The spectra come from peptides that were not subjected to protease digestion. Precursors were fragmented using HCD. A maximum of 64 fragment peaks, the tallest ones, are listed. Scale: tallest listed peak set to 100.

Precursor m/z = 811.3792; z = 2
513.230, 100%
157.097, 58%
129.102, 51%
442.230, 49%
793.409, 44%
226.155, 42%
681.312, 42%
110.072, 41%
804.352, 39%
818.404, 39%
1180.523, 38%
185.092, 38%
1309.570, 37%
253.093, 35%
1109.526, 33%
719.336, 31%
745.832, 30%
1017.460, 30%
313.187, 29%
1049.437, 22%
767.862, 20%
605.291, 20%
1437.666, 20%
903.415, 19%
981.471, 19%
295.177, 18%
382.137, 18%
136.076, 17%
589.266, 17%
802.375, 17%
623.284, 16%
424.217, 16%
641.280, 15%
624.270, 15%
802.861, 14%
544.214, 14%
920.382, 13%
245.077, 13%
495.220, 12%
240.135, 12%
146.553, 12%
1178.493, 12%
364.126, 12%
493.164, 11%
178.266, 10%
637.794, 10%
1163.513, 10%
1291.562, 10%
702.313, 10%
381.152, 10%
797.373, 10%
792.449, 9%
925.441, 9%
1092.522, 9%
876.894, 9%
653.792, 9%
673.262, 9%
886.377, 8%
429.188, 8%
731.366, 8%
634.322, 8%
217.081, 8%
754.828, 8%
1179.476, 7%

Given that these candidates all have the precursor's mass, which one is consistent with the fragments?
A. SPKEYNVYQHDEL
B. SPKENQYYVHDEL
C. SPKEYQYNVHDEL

A (SPKEYNVYQHDEL).

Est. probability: 99%
What each peak is:
513.230 → y4
804.352 → y6
903.415 → y7
1017.460 → y8
1180.523 → y9
1309.570 → y10
1437.666 → y11
767.862 → y12++
185.092 → b2
313.187 → b3
442.230 → b4
605.291 → b5
719.336 → b6
818.404 → b7
981.471 → b8
1109.526 → b9
681.312 → b11++
745.832 → b12++
495.220 → y4-H2O
623.284 → y5-H2O
1291.562 → y10-H2O
295.177 → b3-H2O
424.217 → b4-H2O
702.313 → b6-NH3
157.097 → a2
802.375 → precursor-H2O++
802.861 → precursor-NH3++
217.081 → internal DE-CO
226.155 → internal PK
245.077 → internal DE
253.093 → internal HD
364.126 → internal HDE-H2O
381.152 → internal QHD
382.137 → internal HDE
429.188 → internal YQH
544.214 → internal YQHD
110.072 → immonium H
136.076 → immonium Y